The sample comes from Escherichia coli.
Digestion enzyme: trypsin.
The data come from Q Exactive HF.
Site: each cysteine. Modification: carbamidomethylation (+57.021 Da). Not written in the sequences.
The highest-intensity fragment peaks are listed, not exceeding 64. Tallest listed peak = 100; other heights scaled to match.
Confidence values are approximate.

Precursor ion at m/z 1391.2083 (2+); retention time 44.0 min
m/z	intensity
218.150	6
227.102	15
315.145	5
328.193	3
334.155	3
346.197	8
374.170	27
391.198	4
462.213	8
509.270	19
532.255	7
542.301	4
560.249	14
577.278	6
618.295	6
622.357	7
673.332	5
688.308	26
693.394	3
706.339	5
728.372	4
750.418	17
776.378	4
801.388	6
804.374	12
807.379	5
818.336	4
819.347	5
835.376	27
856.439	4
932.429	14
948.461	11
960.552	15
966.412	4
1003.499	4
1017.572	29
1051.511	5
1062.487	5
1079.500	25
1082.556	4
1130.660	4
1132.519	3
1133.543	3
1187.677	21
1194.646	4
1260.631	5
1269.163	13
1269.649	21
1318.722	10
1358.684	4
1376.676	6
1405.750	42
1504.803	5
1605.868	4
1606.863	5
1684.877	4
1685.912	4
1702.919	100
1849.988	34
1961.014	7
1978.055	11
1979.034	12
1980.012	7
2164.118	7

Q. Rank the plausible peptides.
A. LMPEFWQFPTVSMGLGPIGAIYQAK
Reliability: very high
Other contenders: nothing close

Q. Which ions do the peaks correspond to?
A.
mz,ion
218.150,y2+
509.270,y4+
622.357,y5+
693.394,y6+
750.418,y7+
960.552,y9+
1017.572,y10+
1130.660,y11+
1187.677,y12+
1318.722,y13+
1405.750,y14+
1504.803,y15+
1605.868,y16+
1702.919,y17+
1849.988,y18+
1978.055,y19+
2164.118,y20+
1082.556,y20++
1269.163,y23++
618.295,b5+
804.374,b6+
932.429,b7+
1079.500,b8+
1376.676,b11+
1685.912,y17-NH3+
1961.014,y19-NH3+
1260.631,y23-NH3++
1062.487,b8-NH3+
776.378,a6+
1051.511,a8+
227.102,internal-PE
315.145,internal-WQ
334.155,internal-FW
374.170,internal-PEF
462.213,internal-FWQ
560.249,internal-PEFW
688.308,internal-PEFWQ
835.376,internal-PEFWQF
1606.863,y16+ iso1

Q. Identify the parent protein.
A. Pyruvate dehydrogenase E1 component (aceE, P0AFG9), residues 183 to 207.

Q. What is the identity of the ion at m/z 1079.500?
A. The m/z 1079.500 peak is b8+, meaning the first 8 residues (LMPEFWQF), charge 1+.

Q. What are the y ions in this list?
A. y2, y4, y5, y6, y7, y9, y10, y11, y12, y13, y14, y15, y16, y17, y18, y19, y20 and y23.